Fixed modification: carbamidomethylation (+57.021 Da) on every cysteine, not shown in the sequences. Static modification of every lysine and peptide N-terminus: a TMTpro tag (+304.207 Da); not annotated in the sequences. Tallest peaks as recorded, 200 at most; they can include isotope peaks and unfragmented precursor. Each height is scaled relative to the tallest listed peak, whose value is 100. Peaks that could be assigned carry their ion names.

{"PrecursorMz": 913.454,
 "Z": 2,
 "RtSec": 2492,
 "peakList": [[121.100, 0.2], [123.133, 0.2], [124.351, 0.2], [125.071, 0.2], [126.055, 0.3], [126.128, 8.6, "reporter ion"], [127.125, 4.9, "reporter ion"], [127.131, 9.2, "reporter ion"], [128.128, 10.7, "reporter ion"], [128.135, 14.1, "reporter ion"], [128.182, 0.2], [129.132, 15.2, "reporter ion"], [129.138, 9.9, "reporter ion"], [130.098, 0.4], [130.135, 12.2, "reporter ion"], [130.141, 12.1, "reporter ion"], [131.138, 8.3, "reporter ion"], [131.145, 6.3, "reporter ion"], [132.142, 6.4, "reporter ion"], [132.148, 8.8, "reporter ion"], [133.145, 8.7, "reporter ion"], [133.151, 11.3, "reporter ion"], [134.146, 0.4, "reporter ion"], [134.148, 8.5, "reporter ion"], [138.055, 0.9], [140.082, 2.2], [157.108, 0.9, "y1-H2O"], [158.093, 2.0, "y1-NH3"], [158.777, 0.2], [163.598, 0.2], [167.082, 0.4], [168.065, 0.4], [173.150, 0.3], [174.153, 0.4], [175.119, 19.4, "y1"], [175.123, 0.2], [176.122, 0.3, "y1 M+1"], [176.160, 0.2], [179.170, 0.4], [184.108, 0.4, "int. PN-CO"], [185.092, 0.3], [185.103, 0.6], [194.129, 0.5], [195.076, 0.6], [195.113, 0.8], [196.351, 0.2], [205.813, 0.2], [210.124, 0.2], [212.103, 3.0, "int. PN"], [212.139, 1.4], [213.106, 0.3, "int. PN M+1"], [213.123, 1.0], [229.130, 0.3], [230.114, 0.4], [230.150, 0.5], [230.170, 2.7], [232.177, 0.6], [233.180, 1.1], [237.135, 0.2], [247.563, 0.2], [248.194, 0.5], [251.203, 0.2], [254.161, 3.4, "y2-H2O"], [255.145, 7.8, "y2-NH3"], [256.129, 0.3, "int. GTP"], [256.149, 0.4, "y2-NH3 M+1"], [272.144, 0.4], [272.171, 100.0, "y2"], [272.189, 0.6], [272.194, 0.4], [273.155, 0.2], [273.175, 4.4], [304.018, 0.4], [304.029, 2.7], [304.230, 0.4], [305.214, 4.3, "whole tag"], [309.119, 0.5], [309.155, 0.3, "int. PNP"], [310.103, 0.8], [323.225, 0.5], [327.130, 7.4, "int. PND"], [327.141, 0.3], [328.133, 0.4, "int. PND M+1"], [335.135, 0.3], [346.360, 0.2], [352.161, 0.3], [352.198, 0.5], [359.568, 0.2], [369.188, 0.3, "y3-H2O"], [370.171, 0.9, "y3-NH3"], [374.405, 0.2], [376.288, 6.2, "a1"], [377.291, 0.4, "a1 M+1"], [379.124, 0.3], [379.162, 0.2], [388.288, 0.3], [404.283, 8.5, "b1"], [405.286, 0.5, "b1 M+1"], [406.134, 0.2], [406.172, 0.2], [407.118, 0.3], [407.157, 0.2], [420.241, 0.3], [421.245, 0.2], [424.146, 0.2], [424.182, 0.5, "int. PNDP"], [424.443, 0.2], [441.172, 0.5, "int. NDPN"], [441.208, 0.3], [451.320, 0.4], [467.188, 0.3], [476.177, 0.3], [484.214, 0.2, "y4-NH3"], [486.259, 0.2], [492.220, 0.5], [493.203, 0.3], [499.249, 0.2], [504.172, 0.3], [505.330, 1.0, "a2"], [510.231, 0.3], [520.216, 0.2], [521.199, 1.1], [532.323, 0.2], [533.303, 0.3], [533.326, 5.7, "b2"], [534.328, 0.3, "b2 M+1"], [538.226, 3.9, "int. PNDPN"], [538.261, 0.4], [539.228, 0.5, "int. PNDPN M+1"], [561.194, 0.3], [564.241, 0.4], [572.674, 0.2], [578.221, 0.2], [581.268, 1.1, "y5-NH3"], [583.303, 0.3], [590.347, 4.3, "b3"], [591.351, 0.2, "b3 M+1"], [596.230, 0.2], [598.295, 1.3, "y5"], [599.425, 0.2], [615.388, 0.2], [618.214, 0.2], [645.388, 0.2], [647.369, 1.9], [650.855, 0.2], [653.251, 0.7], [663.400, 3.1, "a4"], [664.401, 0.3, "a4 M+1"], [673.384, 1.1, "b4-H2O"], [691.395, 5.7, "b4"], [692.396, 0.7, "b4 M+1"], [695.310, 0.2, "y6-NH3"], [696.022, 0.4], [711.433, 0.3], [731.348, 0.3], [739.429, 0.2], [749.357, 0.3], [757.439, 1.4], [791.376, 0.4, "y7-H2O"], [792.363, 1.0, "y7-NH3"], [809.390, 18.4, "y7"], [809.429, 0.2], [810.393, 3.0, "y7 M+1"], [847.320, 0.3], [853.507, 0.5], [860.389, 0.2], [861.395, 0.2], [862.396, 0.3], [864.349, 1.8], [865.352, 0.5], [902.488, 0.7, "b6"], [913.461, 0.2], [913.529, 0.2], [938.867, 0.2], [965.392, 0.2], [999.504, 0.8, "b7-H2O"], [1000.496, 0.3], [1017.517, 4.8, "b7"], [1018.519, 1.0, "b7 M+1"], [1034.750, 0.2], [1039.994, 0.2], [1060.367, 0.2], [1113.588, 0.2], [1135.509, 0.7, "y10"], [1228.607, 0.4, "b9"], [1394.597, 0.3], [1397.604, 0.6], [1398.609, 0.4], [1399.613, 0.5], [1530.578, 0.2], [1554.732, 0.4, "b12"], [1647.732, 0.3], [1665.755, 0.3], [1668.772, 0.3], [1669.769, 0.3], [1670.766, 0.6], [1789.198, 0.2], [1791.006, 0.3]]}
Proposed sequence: VEGTPNDPNPNDPR - 99%
Molecular formula: C70[13C]7H121N21[15N]2O28; Calculated monoisotopic mass: 1824.8927 Da; Protein: Mannose-1-phosphate guanylyltransferase regulatory subunit alpha (Gmppa, Q5XIC1); Location: 353-366; Precursor neutral mass: 1824.893 Da; Order taken from the database: P5-N6, P8-N9, P10-D12

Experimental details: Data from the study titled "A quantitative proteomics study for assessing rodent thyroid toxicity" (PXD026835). The sample under study is from Rattus norvegicus. Sample conditions: strain: Wistar (RjHan:WI), male; material: liver; fraction: 2. Proteolysis was carried out with trypsin. The spectra come from Q Exactive HF, and fragmentation was by HCD.